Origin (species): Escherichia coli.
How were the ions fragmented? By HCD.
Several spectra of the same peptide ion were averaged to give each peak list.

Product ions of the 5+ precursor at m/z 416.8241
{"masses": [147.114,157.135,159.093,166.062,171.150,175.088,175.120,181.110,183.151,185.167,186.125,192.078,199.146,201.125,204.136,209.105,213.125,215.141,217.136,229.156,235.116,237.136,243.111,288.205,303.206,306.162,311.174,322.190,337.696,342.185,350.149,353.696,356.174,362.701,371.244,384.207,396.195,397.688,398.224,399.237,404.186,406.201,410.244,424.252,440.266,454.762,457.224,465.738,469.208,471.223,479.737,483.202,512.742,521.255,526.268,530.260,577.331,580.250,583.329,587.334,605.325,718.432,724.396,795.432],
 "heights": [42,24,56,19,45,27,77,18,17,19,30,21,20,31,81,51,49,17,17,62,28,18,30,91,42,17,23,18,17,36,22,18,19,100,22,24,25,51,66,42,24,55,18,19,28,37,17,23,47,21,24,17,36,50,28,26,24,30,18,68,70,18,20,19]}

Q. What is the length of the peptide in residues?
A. 17 residues long.

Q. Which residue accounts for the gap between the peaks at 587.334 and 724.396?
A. The gap comes to 137.062. The residue that fits is histidine (H), residue mass 137.059.

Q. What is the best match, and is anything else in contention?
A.
1) KFWPHDFTLLAHFHVGK: near certain, 99%

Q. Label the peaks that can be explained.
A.
- y1, 147.114
- y2, 204.136
- y3, 303.206
- y4, 440.266
- y5, 587.334
- y6, 724.396
- y6++, 362.701
- y7, 795.432
- y8++, 454.762
- b6++, 406.201
- b7++, 479.737
- b8++, 530.260
- y2-H2O, 186.125
- b6-NH3++, 397.688
- b7-NH3++, 471.223
- b8-H2O++, 521.255
- LAH internal, 322.190
- PHD internal, 350.149
- AHF internal, 356.174
- FHV internal, 384.207
- Imm-W, 159.093

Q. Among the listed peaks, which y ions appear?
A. y1, y2, y3, y4, y5, y6, y7 and y8.

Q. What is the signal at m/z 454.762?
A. Assignment for m/z 454.762: y8++, i.e. the last 8 residues (LAHFHVGK), charge 2+.